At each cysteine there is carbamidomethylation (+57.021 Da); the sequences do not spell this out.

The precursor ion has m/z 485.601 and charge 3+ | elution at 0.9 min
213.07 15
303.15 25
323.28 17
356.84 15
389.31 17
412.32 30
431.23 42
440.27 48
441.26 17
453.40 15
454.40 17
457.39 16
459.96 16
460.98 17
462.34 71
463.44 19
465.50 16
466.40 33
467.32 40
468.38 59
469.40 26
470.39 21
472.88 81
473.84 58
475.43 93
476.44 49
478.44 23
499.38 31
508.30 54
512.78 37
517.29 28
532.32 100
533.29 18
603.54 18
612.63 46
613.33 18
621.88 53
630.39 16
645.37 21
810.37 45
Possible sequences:
1) IVNLPGSEITQQR (prob. 99%)
Intensity explained: 45%
Backbone bonds with an ion: 7 of 12
Measured neutral mass: 1453.781 Da
Assigned peaks: b2 at 213.07; y2 at 303.15; y5^2 at 323.28; a4 at 412.32; y3 at 431.23; b4 at 440.27; b4 M+1 at 441.26; b9-H2O^2 at 453.40; y8^2 at 459.96; b9^2 at 462.34; y9^2 at 508.30; b10^2 at 512.78; y4 at 532.32; y4 M+1 at 533.29; y11^2 at 621.88; y5 at 645.37; b8 at 810.37

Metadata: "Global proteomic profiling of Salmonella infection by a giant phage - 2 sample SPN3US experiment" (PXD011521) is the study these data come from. Enzyme used for proteolysis: trypsin. Instrument = LTQ Orbitrap Velos. Fragment masses are of low resolution, good to about 0.5 m/z.